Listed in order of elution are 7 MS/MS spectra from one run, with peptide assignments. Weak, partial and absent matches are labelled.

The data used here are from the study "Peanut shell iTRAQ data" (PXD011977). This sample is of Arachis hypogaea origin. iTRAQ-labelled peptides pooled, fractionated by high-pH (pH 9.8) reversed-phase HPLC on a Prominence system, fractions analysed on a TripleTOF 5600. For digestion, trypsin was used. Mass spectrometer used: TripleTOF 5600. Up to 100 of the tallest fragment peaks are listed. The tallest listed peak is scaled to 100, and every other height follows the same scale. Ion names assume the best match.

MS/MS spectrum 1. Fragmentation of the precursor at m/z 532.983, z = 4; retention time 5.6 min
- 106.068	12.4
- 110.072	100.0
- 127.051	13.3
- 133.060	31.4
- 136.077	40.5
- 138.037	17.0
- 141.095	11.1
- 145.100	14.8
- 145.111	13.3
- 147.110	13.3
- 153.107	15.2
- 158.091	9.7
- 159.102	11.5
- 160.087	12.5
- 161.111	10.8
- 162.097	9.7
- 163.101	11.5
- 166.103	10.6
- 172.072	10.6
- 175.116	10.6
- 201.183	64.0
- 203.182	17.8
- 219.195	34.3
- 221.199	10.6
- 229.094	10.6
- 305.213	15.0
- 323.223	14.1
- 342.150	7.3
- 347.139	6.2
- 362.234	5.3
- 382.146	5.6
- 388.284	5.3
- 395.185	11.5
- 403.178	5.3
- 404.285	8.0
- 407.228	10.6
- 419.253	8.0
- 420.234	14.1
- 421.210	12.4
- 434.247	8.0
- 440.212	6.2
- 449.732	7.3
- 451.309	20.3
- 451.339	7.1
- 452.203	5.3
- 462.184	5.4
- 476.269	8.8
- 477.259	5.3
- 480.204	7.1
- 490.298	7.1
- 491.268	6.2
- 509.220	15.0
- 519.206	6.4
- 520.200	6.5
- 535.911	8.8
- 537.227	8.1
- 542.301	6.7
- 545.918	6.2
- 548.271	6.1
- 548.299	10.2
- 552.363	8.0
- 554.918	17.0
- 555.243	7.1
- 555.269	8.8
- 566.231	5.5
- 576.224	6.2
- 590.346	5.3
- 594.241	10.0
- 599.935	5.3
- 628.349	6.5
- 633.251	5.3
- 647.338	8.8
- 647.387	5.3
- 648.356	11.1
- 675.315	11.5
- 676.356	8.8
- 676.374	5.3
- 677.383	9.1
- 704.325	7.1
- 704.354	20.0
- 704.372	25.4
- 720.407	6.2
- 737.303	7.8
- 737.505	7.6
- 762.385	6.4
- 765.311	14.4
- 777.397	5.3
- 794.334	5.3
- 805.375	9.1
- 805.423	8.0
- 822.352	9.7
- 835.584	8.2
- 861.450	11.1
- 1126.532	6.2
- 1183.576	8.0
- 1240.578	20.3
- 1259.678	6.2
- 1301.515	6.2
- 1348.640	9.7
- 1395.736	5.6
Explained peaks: -
Rank 1: no confident match

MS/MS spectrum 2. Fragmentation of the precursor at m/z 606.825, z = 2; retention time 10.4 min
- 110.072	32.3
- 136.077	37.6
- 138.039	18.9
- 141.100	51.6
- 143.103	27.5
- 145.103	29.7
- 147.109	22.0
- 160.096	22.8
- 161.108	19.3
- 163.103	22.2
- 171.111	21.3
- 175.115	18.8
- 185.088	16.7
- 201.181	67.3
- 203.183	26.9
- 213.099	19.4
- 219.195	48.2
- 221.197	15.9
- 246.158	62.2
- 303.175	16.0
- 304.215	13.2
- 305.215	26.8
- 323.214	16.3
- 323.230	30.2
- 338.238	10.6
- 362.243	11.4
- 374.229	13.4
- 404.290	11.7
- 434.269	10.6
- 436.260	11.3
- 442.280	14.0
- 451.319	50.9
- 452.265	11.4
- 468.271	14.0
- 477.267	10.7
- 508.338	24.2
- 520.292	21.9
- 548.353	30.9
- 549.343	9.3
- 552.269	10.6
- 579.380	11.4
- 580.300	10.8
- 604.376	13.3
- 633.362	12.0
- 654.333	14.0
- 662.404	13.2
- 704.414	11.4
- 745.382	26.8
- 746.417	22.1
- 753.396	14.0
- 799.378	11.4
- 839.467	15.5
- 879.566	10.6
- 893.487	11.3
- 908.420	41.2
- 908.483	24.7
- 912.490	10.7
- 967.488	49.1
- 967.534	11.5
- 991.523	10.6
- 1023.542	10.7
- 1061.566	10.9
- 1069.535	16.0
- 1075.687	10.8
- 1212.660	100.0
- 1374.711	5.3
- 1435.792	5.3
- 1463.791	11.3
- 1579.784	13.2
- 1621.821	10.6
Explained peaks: -
Rank 1: no reliable match

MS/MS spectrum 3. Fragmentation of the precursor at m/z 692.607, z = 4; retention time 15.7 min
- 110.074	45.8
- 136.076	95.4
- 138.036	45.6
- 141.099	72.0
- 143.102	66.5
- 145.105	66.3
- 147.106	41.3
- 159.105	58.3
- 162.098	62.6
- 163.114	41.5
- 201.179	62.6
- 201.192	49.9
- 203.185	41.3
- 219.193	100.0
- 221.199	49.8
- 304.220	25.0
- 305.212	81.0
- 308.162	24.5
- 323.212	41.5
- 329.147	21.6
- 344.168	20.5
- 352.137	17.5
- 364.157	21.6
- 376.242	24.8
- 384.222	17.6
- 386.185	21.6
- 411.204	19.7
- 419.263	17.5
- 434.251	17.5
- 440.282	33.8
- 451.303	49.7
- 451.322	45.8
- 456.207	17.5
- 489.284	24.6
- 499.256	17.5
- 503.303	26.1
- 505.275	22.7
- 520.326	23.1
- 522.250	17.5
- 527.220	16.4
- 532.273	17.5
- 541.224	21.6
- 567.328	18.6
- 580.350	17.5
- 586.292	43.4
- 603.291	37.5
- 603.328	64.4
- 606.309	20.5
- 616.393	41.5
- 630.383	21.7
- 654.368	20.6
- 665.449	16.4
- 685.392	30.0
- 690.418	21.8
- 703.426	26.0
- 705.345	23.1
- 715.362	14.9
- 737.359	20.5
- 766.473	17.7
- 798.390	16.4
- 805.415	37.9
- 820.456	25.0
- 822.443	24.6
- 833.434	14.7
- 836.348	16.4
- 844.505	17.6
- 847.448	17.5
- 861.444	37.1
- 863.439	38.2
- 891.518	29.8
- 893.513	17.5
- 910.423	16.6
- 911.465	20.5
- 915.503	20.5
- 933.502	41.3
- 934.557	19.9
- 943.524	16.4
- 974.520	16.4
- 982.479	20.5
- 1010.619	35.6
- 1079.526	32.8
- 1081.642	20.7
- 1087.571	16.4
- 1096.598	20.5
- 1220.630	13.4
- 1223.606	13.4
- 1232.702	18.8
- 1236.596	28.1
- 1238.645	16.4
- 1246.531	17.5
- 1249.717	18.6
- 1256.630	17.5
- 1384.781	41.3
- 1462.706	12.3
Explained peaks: -
Rank 1: no peptide assigned

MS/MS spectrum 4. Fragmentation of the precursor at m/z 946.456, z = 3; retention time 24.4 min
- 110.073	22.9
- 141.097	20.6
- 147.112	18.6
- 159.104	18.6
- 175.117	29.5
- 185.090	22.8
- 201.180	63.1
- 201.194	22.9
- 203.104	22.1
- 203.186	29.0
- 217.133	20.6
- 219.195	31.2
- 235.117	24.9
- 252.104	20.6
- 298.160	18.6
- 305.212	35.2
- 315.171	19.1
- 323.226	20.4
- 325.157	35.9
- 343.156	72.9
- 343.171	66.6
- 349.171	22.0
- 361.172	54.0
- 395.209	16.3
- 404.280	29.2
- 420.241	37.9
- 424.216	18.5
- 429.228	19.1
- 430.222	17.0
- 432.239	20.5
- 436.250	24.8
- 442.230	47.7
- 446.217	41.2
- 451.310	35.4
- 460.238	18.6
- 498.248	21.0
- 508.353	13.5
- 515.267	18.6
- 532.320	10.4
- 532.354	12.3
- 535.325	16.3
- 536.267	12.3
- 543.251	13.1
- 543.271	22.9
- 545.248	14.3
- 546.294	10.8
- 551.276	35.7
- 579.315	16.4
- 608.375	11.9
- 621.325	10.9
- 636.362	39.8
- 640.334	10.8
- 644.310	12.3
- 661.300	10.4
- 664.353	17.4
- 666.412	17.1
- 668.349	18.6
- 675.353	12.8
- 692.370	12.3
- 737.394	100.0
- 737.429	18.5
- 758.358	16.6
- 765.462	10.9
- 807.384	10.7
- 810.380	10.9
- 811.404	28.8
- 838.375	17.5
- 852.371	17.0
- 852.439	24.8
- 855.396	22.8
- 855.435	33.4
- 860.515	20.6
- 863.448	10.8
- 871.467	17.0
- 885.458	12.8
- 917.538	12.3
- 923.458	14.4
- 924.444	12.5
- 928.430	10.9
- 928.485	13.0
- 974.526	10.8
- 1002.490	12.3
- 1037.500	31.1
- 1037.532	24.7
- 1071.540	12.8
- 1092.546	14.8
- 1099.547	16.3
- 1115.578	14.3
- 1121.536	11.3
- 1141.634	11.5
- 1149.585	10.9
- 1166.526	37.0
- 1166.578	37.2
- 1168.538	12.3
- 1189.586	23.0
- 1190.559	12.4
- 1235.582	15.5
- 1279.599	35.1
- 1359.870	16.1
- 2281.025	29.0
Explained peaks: -
Rank 1: no confident match

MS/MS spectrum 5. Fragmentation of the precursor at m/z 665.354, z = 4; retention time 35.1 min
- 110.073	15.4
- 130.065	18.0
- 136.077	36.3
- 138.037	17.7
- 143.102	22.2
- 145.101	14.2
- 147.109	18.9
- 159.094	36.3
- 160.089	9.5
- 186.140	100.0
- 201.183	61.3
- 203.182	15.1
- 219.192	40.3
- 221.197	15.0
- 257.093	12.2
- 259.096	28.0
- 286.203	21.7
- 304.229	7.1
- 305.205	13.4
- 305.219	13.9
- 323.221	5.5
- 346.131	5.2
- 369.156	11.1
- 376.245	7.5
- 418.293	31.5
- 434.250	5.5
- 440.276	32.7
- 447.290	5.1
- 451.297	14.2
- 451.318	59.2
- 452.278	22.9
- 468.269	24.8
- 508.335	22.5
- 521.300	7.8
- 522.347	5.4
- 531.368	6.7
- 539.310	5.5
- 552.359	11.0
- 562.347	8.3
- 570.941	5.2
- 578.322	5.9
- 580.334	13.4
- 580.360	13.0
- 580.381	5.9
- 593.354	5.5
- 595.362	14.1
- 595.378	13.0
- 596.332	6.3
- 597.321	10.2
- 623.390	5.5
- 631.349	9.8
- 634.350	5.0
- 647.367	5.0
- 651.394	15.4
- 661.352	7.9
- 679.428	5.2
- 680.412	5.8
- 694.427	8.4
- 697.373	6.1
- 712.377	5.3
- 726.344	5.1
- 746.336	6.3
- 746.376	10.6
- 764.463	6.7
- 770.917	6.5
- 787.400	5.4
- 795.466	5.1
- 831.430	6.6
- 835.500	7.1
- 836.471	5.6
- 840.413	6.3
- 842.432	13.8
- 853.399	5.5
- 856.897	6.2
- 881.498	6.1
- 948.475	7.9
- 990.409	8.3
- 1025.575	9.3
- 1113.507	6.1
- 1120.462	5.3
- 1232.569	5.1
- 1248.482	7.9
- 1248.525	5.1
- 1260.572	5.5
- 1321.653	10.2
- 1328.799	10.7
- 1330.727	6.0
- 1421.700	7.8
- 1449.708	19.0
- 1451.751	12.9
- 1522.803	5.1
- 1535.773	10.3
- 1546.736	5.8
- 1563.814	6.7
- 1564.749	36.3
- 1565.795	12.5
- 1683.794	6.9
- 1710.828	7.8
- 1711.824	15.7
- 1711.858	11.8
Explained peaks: y1 +K[iTRAQ8plex] = 451.318 | y2 +E = 580.360 | y3 +A = 651.394 | y12(3+) = 631.349 | b1 +[iTRAQ8plex]-F = 452.278 | y2-H2O = 562.347 | immonium Y = 136.077 | immonium W = 159.094
Rank 1: [iTRAQ8plex]-FEWIRC[Carbamidomethyl]YLMTRFAEK[iTRAQ8plex]
Posterior probability: 0.30

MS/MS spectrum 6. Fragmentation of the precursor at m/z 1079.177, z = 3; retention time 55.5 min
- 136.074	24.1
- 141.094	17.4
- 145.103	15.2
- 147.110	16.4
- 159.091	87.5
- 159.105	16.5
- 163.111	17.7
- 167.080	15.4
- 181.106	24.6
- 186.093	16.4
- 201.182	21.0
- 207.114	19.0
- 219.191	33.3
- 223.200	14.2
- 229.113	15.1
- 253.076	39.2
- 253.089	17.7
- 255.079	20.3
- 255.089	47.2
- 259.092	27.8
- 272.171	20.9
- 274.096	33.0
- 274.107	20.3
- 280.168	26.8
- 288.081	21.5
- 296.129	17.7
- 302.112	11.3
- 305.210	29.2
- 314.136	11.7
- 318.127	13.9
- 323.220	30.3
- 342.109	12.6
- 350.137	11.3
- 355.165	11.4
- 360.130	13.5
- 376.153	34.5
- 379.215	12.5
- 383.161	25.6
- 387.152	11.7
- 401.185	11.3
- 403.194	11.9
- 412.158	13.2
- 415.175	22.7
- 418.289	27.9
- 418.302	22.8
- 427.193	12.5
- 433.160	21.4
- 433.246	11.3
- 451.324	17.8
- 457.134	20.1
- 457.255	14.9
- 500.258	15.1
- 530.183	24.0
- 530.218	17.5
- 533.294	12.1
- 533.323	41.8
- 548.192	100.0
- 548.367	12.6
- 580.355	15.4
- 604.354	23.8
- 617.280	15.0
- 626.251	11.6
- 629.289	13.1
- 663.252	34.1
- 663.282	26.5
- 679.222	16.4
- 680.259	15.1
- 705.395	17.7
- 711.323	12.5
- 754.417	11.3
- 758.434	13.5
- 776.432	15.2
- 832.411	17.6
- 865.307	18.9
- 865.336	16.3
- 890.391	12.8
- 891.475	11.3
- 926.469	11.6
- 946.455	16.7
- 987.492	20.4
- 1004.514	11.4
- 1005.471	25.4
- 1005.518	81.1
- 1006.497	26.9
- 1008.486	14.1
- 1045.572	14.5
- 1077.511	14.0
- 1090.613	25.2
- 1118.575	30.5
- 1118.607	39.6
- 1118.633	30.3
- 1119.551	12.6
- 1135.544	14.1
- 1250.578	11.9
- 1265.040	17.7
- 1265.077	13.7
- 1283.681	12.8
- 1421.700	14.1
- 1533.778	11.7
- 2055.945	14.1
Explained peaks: -
Rank 1: unidentified

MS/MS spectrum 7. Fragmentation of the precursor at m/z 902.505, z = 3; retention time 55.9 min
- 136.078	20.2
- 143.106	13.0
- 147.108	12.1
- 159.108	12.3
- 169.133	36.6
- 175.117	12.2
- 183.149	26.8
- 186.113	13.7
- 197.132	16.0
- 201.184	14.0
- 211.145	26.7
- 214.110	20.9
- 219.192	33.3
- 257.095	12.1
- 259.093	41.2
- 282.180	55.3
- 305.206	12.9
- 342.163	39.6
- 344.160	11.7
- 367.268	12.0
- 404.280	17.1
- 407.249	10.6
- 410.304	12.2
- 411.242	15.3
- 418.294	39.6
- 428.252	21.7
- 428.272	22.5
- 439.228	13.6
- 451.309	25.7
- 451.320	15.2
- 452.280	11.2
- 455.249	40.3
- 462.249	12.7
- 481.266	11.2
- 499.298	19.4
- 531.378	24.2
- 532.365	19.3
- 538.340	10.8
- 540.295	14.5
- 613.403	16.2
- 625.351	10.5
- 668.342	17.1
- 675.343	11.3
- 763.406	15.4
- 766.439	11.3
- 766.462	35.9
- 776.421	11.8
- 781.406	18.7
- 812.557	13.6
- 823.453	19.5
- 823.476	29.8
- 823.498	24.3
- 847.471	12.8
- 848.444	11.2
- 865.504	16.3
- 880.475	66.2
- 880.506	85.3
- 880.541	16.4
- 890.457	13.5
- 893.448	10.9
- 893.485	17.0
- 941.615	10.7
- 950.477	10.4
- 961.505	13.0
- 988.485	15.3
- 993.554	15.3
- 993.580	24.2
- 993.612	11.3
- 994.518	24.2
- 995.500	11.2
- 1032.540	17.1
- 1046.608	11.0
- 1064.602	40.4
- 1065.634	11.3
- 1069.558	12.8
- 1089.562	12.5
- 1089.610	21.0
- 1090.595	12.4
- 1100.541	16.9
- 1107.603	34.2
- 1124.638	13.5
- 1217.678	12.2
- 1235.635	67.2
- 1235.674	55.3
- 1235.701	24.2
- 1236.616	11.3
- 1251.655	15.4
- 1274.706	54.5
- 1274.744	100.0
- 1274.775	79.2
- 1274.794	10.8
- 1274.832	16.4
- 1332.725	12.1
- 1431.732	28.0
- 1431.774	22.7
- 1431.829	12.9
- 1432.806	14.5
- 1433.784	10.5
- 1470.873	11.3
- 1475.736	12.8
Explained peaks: -
Rank 1: unknown